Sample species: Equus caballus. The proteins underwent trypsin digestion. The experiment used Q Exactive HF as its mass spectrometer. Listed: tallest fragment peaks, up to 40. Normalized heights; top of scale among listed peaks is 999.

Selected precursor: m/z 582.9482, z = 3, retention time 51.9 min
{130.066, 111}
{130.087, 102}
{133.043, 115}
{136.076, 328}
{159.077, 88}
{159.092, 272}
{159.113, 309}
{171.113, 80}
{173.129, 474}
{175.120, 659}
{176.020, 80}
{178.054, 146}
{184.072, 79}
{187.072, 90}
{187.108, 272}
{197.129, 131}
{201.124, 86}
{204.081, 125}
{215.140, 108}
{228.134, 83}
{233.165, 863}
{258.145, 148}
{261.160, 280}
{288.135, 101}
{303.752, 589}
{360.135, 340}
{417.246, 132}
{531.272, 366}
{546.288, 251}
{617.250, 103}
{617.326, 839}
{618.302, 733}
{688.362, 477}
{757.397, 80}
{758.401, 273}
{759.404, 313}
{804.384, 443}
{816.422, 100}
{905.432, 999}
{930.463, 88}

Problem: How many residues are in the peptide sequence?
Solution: 15 amino acid residues.

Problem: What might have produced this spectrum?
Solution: C(cam)AQAWLSNQAAELER
Confidence: 99%

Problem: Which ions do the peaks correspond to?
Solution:
  175.12 y1
  417.25 y3
  546.29 y4
  617.33 y5
  688.36 y6
  816.42 y7
  930.46 y8
  360.14 b3
  617.25 b5
  133.04 a1
  204.08 a2
  159.09 imm W

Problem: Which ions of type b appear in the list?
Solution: b3 and b5.